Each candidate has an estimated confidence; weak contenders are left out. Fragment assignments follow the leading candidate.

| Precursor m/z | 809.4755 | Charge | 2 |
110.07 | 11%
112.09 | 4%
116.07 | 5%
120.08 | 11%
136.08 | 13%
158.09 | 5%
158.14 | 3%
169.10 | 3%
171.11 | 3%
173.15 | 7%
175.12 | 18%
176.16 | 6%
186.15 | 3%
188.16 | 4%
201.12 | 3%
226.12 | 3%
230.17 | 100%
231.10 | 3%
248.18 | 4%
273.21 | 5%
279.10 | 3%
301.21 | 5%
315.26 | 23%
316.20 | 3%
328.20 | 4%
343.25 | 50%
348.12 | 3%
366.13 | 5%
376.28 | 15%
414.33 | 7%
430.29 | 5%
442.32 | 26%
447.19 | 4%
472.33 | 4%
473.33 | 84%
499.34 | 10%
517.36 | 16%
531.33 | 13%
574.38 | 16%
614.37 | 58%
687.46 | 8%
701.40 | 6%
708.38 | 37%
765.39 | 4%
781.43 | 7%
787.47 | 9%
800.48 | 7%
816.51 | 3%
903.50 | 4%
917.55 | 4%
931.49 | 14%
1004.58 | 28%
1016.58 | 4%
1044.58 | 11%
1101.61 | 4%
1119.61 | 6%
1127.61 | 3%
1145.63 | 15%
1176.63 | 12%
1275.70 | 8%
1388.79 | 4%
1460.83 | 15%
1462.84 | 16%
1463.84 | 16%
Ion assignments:
mz,ion
376.28,y1
473.33,y2
574.38,y3
687.46,y4
816.51,y5
917.55,y6
1004.58,y7
1119.61,y8
1176.63,y9
1275.70,y10
343.25,b1
442.32,b2
499.34,b3
614.37,b4
701.40,b5
931.49,b7
1044.58,b8
1145.63,b9
1127.61,b9-H2O
315.26,a1
414.33,a2
903.50,a7
1016.58,a8
800.48,precursor-H2O²⁺
231.10,TE internal
230.17,intact tag
Best hit: (+229.16)-LVGN(+0.98)STELTPK(+229.16), probability 99%
PTMs: a TMT 6/10/11-plex tag on the N-terminus, deamidation on N4 and a TMT 6/10/11-plex tag on K11
Chemical formula: C66[13C]8H126N14[15N]2O23
Precursor mass error: -1.6 ppm
Bond coverage: 10 of 10
From protein: Carboxymethylenebutenolidase (Synpcc7942_0969, Q31PM0)
Position in protein: 181-191
Precursor neutral mass: 1616.936 Da

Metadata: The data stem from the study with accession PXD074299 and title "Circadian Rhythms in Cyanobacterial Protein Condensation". Organism(s): Synechococcus elongatus PCC 7942 = FACHB-805. Sample conditions: strain: PCC 7942; time: dawn; extract: soluble supernatant fraction. Digestion: trypsin. Instrument = Orbitrap Fusion Lumos; fragmentation = HCD.